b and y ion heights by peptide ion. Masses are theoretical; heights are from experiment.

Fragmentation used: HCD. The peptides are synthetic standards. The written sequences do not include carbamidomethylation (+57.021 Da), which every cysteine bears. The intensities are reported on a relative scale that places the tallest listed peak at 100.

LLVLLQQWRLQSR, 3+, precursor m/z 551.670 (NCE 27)
175.119	1	y1
227.175	21	b2
326.244	7	b3
423.241	1	y6^2+
439.328	1	b4
487.270	2	y7^2+
551.299	26	y8^2+
607.841	23	y9^2+
664.383	46	y10^2+
713.917	100	y11^2+
770.460	11	y12^2+

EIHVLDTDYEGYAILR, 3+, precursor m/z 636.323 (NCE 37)
175.119	24	y1
243.134	1	b2
288.203	15	y2
318.197	1	y5^2+
380.193	56	b3
401.287	21	y3
404.714	1	b7^2+
472.324	47	y4
479.261	35	b4
592.345	13	b5
635.388	21	y5
692.409	100	y6
707.372	12	b6
764.388	1	y13^2+
808.420	4	b7
821.452	33	y7
923.447	30	b8
984.515	6	y8
1086.510	4	b9
1099.542	1	y9
1215.553	1	b10
1272.574	2	b11

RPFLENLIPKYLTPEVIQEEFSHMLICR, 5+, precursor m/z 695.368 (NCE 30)
175.119	15	y1
335.150	12	y2
379.203	8	b6^2+
401.230	5	b3
415.212	8	y6^2+
435.745	24	b7^2+
448.234	12	y3
458.728	9	y7^2+
483.892	10	y11^3+
492.287	8	b8^2+
514.314	5	b4
521.587	21	y12^3+
532.262	16	y8^2+
561.318	18	y4
596.784	17	y9^2+
629.975	60	y15^3+
643.356	6	b5
661.305	62	y10^2+
686.393	22	b11^2+
692.358	21	y5
725.334	83	y11^2+
742.935	12	b12^2+
757.399	29	b6
781.876	61	y12^2+
793.459	18	b13^2+
830.755	16	y20^3+
831.411	57	y13^2+
870.483	48	b7
895.932	10	y14^2+
906.506	58	b15^2+
916.449	13	y7
944.458	27	y15^2+
956.041	33	b16^2+
983.567	100	b8
1063.518	6	y8
1321.603	7	y10

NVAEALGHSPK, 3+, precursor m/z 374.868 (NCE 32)
147.113	100	y1
214.119	16	b2
234.632	12	y4^2+
244.166	62	y2
263.143	11	y5^2+
285.156	4	b3
319.685	43	y6^2+
331.198	52	y3
355.203	24	y7^2+
414.198	5	b4
419.725	9	y8^2+
455.243	14	y9^2+
468.257	11	y4
525.278	67	y5
638.362	56	y6
709.399	47	y7
838.442	5	y8

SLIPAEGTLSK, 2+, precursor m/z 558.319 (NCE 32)
147.113	2	y1
201.123	50	b2
234.145	3	y2
314.207	5	b3
347.229	2	y3
401.719	51	y8^2+
448.277	2	y4
458.261	4	y9^2+
505.298	8	y5
634.341	11	y6
705.378	13	y7
802.430	100	y8
915.515	7	y9

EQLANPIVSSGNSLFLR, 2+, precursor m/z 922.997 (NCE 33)
175.119	8	y1
258.108	44	b2
288.203	4	y2
371.193	22	b3
435.271	7	y3
442.230	9	b4
548.355	2	y4
556.273	6	b5
645.364	7	y12^2+
653.325	2	b6
702.386	1	y13^2+
766.409	2	b7
806.452	11	y7
865.478	2	b8
893.484	15	y8
952.510	1	b9
980.516	58	y9
1079.584	36	y10
1192.668	10	y11
1289.721	100	y12
1403.764	27	y13
1474.801	14	y14
1587.885	4	y15